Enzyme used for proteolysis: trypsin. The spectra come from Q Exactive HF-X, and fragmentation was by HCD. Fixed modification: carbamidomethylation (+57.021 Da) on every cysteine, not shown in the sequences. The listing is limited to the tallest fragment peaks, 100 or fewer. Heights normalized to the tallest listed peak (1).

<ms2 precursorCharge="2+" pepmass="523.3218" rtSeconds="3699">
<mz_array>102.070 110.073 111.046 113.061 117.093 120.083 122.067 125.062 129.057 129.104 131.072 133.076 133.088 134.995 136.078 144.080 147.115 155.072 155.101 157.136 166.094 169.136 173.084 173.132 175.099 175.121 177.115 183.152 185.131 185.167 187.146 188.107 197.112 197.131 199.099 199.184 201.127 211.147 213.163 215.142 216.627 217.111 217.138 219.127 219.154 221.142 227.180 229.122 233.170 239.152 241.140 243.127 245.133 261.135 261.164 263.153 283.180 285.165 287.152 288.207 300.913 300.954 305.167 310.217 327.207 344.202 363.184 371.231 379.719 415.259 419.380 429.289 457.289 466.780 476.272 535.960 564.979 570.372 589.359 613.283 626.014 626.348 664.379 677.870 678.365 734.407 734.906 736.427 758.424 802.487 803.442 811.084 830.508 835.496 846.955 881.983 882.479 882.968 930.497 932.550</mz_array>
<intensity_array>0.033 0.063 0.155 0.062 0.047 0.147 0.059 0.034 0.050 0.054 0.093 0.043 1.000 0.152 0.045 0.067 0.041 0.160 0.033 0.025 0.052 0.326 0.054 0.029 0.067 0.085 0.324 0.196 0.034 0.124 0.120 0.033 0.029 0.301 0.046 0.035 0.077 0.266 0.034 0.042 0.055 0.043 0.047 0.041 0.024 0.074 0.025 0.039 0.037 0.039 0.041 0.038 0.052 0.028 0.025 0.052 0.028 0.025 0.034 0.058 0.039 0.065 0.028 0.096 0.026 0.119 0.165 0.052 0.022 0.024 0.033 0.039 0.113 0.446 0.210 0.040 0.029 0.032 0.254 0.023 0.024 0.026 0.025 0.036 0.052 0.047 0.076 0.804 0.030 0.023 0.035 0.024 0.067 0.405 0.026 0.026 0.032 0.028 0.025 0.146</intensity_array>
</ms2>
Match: LPVFLLGMR
Confidence: 0.99
Runners-up: nothing close
Modifications: none
Chemical formula: C50H84N12O10S
Calculated monoisotopic mass: 1044.6154 Da
Error: +13.0 ppm
Intensity explained: 38%
Backbone bonds with an ion: 7 of 8
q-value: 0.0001
Order not shown by the fragments: G7-M8
Fragment annotation: 120.083 immonium F; 175.121 y1; 183.152 a2; 211.147 b2; 310.217 b3; 344.202 int. PVF; 363.184 y3; 429.289 a4; 457.289 b4; 466.780 y8++; 476.272 y4; 570.372 b5; 589.359 y5; 736.427 y6; 835.496 y7; 932.550 y8